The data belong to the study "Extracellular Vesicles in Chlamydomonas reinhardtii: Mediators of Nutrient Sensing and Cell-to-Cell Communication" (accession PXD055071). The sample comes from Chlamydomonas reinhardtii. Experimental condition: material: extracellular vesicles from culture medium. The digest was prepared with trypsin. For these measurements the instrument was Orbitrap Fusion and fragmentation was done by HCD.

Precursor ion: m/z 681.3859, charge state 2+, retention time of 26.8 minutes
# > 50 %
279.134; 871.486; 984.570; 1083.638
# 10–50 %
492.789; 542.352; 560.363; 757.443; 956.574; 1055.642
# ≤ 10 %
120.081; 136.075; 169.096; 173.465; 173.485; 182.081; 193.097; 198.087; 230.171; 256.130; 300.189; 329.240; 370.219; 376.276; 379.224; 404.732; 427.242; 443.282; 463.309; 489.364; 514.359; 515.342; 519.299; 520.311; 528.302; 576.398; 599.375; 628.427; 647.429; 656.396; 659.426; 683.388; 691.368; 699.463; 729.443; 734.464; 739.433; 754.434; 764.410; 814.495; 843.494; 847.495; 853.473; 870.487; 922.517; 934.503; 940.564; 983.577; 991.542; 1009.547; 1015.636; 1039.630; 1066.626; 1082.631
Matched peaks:
136.075: immonium Y
182.081: y1
230.171: intact tag
279.134: y2
329.240: b1
443.282: b3
514.359: a4
542.352: b4
599.375: b5
656.396: b6
729.443: a7
739.433: b7-H2O
757.443: b7
843.494: a8
853.473: b8-H2O
871.486: b8
956.574: a9
984.570: b9
1055.642: a10
1083.638: b10
Likeliest peptide: (+229.16)-VGGVGGTNLVPY, probability 99%
Formula: C59[13C]4H101N14[15N]O18; Monoisotopic mass: 1360.7554 Da; Precursor error: +1.4 ppm; Matched intensity: 72%; Bond coverage: 10 of 11; Specificity: one end was not made by the enzyme